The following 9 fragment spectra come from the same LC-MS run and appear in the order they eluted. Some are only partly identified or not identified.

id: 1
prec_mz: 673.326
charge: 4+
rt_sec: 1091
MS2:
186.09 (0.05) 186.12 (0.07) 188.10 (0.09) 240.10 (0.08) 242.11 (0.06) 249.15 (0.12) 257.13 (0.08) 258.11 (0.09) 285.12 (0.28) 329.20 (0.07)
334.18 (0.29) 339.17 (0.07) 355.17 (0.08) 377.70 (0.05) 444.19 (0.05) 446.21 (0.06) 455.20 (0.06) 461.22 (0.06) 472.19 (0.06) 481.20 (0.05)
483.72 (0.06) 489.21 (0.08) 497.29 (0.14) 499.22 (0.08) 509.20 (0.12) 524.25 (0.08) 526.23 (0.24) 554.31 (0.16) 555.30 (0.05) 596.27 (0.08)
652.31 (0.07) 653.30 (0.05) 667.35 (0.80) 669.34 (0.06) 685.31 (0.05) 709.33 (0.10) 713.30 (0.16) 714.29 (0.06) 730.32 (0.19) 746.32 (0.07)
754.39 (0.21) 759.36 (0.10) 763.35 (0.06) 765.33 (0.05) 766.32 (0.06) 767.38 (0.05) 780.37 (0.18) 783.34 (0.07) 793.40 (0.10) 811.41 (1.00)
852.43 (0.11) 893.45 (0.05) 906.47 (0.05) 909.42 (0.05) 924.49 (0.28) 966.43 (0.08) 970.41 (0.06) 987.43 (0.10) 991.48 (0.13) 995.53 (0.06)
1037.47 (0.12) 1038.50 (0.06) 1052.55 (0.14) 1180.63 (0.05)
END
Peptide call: GFP(ox)GNP(ox)GAP(ox)GSP(ox)GPAGQQGAIGSP(ox)GPAGPR
Assignment confidence: outside chance
Assigned peaks: 811.41 (y9), 667.35 (y7), 334.18 (y7 2+), 924.49 (y10), 285.12 (P(ox)GN internal), 526.23 (P(ox)GNP(ox)GA internal), 754.39 (y8), 730.32 (b8), 554.31 (y6), 713.30 (b8-NH3), 497.29 (y5), 1052.55 (y12), 249.15 (y5 2+), 852.43 (y19 2+), 987.43 (b11), 793.40 (y9-H2O), 524.25 (P(ox)GPAGQ internal), 257.13 (QQ internal), 489.21 (b5), 339.17 (P(ox)GPA internal), 329.20 (y3), 472.19 (b5-NH3), 461.22 (a5), 995.53 (y11), 970.41 (b11-NH3), 1180.63 (y13), 377.70 (y8 2+), 767.38 (y17 2+), 186.09 (GQ internal), 906.47 (y10-H2O)

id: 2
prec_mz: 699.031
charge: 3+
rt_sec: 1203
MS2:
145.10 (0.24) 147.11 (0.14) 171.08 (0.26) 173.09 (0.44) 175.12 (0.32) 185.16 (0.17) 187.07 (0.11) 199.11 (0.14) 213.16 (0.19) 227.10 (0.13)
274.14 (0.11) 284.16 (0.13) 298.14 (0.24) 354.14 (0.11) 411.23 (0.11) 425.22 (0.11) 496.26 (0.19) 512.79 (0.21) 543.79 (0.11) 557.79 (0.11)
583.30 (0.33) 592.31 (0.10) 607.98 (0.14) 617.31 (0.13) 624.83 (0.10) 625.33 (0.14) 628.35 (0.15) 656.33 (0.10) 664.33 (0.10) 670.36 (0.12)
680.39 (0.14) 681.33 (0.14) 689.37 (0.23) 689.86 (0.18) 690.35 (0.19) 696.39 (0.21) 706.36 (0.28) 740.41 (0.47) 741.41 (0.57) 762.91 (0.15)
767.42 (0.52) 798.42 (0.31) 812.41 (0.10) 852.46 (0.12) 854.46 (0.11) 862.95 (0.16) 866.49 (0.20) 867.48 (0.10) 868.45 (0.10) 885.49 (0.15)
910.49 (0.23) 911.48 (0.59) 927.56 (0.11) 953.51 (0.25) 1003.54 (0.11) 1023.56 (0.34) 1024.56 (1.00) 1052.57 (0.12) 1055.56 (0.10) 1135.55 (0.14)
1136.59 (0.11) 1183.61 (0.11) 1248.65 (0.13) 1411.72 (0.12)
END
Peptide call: TATPEAIYGTSHVAISPSHR
Assignment confidence: secure
Protein: Leucine--tRNA ligase, mitochondrial (LARS2, Q15031)
Assigned peaks: 911.48 (y17 2+), 767.42 (y7), 173.09 (b2), 583.30 (y5), 175.12 (y1), 798.42 (y15 2+), 706.36 (y13 2+), 145.10 (a2), 298.14 (PEA internal), 696.39 (y6), 866.49 (y8), 496.26 (y4), 862.95 (y16 2+), 762.91 (y14 2+), 607.98 (y17 3+), 625.33 (y12 2+ isotope), 1248.65 (y12), 1411.72 (y13), 274.14 (b3), 1003.54 (y9), 425.22 (TSHV internal), 624.83 (y12 2+)

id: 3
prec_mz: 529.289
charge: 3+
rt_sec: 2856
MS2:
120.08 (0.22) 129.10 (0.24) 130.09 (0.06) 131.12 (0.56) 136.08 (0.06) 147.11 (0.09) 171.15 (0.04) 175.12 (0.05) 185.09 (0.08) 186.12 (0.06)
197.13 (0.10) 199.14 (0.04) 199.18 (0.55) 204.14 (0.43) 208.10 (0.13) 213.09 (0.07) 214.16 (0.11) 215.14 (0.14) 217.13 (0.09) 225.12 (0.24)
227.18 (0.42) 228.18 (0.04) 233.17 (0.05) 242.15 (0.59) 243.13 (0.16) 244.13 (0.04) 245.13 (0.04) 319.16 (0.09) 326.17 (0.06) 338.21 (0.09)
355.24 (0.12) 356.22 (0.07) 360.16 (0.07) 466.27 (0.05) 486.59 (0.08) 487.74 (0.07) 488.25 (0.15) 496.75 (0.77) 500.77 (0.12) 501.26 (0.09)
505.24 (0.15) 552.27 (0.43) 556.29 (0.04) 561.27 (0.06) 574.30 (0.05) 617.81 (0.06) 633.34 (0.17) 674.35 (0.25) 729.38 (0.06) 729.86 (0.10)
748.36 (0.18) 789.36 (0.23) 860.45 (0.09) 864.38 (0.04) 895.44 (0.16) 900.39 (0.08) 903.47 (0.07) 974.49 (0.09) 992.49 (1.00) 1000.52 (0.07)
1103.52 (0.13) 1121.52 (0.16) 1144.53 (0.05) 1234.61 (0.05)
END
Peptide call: DPILFPSFIH(cam)SQK
Assignment confidence: uncertain
Assigned peaks: 129.10 (y1-H2O), 120.08 (Imm-F), 500.77 (y8 2+), 147.11 (y1), 185.09 (a2), 1000.52 (y8), 903.47 (y7), 213.09 (b2), 130.09 (y1-NH3), 326.17 (b3), 574.30 (y9 2+), 556.29 (y4)

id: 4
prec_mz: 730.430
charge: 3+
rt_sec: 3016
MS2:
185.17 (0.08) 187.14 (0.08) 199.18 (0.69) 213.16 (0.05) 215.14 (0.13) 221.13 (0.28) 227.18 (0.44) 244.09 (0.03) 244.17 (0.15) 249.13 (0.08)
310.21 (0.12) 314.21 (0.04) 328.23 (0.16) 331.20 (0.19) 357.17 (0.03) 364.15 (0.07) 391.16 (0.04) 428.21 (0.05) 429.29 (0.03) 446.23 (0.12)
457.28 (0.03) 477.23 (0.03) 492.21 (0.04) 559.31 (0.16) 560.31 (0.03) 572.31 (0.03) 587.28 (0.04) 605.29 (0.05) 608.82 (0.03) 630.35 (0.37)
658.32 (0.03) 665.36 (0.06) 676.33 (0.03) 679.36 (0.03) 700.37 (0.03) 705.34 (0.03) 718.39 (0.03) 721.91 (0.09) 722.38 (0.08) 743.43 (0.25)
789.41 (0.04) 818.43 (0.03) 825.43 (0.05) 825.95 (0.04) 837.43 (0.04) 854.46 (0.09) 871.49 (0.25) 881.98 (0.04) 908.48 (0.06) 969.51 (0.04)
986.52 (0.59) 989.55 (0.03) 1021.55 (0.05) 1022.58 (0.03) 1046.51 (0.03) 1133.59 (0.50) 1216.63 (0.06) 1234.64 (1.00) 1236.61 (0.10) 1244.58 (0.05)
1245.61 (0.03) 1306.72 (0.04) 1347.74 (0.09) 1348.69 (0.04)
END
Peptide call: LVTLISQQATLLASNEAFK(me)K
Assignment confidence: outside chance
Alternative assignments: LVTLISQQATLLASNE(me)AFKK - outside chance
Assigned peaks for the leading candidate: 559.31 (y10-NH3 2+), 446.23 (y8-NH3 2+), 185.17 (a2), 908.48 (y8), 825.43 (y15 2+), 213.16 (b2), 1021.55 (y9), 314.21 (b3), 1306.72 (y12), 837.43 (y7), 881.98 (y16 2+)

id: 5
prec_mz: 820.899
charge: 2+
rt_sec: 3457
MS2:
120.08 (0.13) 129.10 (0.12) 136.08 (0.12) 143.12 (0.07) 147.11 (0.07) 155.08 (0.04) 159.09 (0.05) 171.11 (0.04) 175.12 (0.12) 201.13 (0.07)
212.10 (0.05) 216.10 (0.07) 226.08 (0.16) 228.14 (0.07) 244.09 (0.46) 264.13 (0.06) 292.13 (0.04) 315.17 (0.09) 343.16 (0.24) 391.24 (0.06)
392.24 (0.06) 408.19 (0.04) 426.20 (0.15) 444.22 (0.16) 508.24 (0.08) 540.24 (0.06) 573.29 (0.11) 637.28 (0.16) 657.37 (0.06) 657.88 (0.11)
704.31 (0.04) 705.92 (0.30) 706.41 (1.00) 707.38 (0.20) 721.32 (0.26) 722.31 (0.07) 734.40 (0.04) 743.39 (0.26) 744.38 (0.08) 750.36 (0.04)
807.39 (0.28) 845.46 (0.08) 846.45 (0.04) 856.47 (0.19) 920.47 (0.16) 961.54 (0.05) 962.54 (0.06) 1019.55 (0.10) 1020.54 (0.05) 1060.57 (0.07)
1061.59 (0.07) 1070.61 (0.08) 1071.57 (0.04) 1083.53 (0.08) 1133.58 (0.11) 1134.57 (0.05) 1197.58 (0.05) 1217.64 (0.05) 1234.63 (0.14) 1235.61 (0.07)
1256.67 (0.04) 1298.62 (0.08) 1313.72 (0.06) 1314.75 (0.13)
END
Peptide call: (fo)-SQVTNYLGIEWM(ox)R
Assignment confidence: probable
Protein: Glycine amidinotransferase, mitochondrial (GATM, P50440)
Assigned peaks: 244.09 (b2), 807.39 (y6), 721.32 (b6), 743.39 (y6-CH4SO), 343.16 (b3), 856.47 (y7-CH4SO), 226.08 (b2-H2O), 920.47 (y7), 637.28 (y4), 426.20 (b4-H2O), 1234.63 (y10-CH4SO), 175.12 (y1), 136.08 (Imm-Y), 1133.58 (y9-CH4SO), 315.17 (a3), 1298.62 (y10), 1083.53 (y8), 508.24 (y3), 216.10 (a2), 540.24 (b5-H2O), 1197.58 (y9), 159.09 (Imm-W), 750.36 (y5)

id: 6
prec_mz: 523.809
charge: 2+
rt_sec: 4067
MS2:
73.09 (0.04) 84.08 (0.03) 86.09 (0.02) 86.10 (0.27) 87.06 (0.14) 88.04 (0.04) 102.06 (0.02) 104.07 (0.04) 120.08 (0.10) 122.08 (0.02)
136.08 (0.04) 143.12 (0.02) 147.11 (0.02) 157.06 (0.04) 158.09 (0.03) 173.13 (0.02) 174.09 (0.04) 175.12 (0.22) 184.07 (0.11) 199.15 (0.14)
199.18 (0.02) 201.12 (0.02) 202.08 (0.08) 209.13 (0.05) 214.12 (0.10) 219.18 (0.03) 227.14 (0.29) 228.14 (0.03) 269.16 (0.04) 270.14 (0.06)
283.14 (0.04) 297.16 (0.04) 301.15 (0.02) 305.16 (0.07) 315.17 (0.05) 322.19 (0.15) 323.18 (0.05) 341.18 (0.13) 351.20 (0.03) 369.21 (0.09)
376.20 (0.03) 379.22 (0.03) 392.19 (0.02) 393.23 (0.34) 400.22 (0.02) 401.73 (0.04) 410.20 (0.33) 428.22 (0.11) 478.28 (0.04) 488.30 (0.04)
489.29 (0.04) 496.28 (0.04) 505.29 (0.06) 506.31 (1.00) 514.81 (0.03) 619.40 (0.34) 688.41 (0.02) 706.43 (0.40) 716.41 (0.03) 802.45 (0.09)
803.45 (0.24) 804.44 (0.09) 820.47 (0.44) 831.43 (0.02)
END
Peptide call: (fo)-VVNSILAFR
Assignment confidence: probable
Protein: Aminoacylase-1 (ACY1, Q03154)
Assigned peaks: 506.31 (y4), 820.47 (y7), 706.43 (y6), 393.23 (y3), 619.40 (y5), 410.20 (b4-H2O), 227.14 (b2), 86.10 (Imm-L/I), 803.45 (y7-NH3), 175.12 (y1), 322.19 (y2), 87.06 (Imm-N), 199.15 (a2), 341.18 (b3), 184.07 (NS-H2O internal), 428.22 (b4), 214.12 (VN internal), 120.08 (Imm-F), 802.45 (y7-H2O), 202.08 (NS internal), 305.16 (y2-NH3), 315.17 (NSI internal), 209.13 (b2-H2O), 297.16 (NSI-H2O internal), 174.09 (NS-CO internal), 401.73 (y7-H2O 2+), 488.30 (y4-H2O), 489.29 (y4-NH3), 514.81 (prec-H2O 2+), 376.20 (y3-NH3), 158.09 (y1-NH3), 201.12 (SI internal), 400.22 (a4), 173.13 (SI-CO internal)

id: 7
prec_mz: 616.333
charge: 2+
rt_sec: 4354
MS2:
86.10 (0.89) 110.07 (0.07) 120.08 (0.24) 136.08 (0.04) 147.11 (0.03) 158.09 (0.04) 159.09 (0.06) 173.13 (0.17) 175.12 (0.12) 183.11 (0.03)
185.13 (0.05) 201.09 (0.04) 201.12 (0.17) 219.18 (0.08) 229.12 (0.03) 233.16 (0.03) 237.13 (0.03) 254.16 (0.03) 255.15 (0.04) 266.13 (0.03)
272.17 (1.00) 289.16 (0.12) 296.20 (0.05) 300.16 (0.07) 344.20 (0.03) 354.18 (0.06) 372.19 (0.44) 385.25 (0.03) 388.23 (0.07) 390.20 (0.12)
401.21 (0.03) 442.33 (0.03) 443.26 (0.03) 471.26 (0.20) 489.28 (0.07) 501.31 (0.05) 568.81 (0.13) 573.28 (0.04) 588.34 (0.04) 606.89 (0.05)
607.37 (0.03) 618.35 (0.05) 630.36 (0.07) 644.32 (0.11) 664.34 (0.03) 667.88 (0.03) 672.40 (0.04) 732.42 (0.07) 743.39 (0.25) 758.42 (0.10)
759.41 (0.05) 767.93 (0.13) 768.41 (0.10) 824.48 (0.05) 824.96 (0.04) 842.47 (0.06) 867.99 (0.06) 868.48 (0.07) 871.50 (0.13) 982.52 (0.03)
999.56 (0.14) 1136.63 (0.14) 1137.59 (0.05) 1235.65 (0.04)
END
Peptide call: (fo)-LFTVVAWDPR
Assignment confidence: probable
Protein: Serine hydrolase BPHL (BPHL, Q86WA6)
Assigned peaks: 272.17 (y2), 86.10 (Imm-L/I), 372.19 (y6 2+), 743.39 (y6), 120.08 (Imm-F), 471.26 (b4-H2O), 173.13 (TV-CO internal), 201.12 (TV internal), 390.20 (b3), 289.16 (b2), 175.12 (y1), 644.32 (y5), 489.28 (b4), 842.47 (y7), 159.09 (Imm-W), 255.15 (y2-NH3), 573.28 (y4), 158.09 (y1-NH3), 588.34 (b5), 183.11 (TV-H2O internal)

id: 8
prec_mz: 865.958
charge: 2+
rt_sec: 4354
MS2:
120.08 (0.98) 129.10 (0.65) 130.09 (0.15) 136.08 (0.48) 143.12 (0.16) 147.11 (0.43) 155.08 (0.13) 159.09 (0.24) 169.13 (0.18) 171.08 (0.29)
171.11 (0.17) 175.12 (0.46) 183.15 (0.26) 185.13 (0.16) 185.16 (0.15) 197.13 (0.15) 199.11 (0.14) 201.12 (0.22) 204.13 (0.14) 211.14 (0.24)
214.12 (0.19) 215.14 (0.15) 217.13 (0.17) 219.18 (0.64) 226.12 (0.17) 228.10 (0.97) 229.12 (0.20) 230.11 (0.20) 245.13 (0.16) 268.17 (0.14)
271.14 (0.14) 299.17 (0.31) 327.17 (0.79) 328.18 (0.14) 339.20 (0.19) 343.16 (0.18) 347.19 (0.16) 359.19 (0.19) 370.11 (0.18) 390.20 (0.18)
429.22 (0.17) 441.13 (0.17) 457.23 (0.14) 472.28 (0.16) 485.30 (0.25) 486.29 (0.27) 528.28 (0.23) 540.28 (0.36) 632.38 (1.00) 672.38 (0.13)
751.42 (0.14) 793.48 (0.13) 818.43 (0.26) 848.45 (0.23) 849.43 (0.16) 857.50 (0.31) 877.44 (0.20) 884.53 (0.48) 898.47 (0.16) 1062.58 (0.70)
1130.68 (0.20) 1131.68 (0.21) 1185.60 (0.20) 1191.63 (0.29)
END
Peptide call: (fo)-AAGVNVEPFWPGLFAK
Assignment confidence: uncertain
Assigned peaks: 632.38 (y6), 120.08 (Imm-F), 228.10 (b3), 327.17 (b4), 1062.58 (y9), 129.10 (y1-H2O), 147.11 (y1), 540.28 (b6), 299.17 (a4), 1191.63 (y10), 171.08 (b2), 159.09 (Imm-W), 201.12 (y2-NH3), 343.16 (NVE internal), 130.09 (y1-NH3), 268.17 (PGL internal)

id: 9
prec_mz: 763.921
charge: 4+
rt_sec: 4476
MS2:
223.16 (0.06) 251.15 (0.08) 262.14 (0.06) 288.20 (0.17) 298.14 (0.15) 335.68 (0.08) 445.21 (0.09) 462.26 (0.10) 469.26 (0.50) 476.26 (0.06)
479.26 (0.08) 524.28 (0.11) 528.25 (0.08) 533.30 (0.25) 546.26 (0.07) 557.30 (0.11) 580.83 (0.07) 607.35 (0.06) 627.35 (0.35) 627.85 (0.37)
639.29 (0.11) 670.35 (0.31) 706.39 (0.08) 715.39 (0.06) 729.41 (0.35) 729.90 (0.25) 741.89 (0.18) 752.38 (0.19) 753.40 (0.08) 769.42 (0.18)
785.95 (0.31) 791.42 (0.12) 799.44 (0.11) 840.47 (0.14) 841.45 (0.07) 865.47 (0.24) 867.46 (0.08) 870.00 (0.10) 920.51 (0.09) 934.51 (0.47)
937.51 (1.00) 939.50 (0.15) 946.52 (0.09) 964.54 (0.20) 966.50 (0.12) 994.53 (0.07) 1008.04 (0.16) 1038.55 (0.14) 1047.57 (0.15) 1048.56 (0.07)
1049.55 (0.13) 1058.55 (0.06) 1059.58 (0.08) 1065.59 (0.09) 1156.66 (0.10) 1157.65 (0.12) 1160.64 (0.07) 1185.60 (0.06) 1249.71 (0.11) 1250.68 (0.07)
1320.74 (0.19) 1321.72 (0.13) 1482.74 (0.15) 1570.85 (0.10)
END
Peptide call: (fo)-LLSHC(cam)LLVTLAAHLPAEFTPAVHASLDK
Assignment confidence: uncertain
Alternative assignments: LLS(fo)HC(cam)LLVTLAAHLPAEFTPAVHASLDK - outside chance
Assigned peaks for the leading candidate: 937.51 (y9), 469.26 (y9 2+), 934.51 (b17 2+), 729.41 (b13 2+), 785.95 (b14 2+), 670.35 (y6), 533.30 (y5), 865.47 (b7), 964.54 (b8), 1320.74 (b12), 752.38 (b6), 741.89 (y14 2+), 769.42 (y7), 1008.04 (b18 2+), 1482.74 (y14), 298.14 (PAE internal), 1047.57 (b9-H2O), 840.47 (y8), 1038.55 (y10), 1049.55 (b19-H2O 2+), 1249.71 (b11), 639.29 (b5), 524.28 (b9-H2O 2+), 462.26 (y4), 1570.85 (b14), 870.00 (b16 2+), 946.52 (b8-H2O), 445.21 (PAEF internal), 1065.59 (b9), 335.68 (y6 2+), 479.26 (b4), 251.15 (HL internal), 580.83 (b10-H2O 2+), 994.53 (y19 2+), 1160.64 (b10-H2O), 546.26 (PAEFT internal), 1058.55 (b19 2+), 476.26 (PAVHA internal), 223.16 (HL-CO internal), 262.14 (y2), 1185.60 (y11)

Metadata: The sample analysed here came from Homo sapiens. The sample: material: kidney biopsy, formalin-fixed paraffin-embedded; clinical group: focal segmental glomerulosclerosis (children). Proteins were proteolysed with trypsin. Setup: Q Exactive HF, HCD.